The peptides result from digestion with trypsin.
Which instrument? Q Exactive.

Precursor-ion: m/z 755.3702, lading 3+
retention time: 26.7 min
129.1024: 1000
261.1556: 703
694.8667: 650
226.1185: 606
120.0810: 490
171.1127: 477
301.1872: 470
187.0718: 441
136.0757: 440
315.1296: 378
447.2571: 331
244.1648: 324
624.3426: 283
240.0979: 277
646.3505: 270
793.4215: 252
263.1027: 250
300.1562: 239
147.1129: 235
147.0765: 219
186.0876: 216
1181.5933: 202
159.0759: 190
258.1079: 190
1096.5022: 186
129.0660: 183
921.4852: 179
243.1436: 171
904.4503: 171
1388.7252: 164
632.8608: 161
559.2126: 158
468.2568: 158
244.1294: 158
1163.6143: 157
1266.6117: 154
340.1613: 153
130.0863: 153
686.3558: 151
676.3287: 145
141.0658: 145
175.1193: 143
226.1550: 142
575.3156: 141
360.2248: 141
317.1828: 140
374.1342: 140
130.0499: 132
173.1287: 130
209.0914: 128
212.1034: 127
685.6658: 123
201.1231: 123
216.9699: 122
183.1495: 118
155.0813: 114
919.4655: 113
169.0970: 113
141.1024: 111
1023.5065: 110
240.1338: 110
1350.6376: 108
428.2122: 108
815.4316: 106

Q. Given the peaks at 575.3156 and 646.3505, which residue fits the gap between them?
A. Gap: 71.0349 | Match: alanine (A) | Residue mass: 71.0371

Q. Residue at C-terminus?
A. K, that is, lysine.

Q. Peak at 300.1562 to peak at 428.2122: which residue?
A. Here the gap is 128.0560, a match for glutamine (Q) with its residue mass of 128.0586.

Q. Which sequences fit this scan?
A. IGEQFDADPQNKQFAQSVNK
Estimated probability: 99%
Also possible: none

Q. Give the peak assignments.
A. 147.1129 [y1 +K], 261.1556 [y2 +N], 360.2248 [y3 +V], 447.2571 [y4 +S], 575.3156 [y5 +Q], 646.3505 [y6 +A], 793.4215 [y7 +F], 921.4852 [y8 +Q], 1163.6143 [y10 +NK], 1388.7252 [y12 +PQ], 694.8667 [y12(2+)], 171.1127 [b2 +IG], 300.1562 [b3 +E], 428.2122 [b4 +Q], 129.1024 [y1-H2O], 130.0863 [y1-NH3], 243.1436 [y2-H2O], 244.1294 [y2-NH3], 904.4503 [y8-NH3], 686.3558 [y12-NH3(2+)], 315.1296 [internal GEQ], 340.1613 [internal PQN], 468.2568 [internal PQNK], 120.0810 [imm(F)]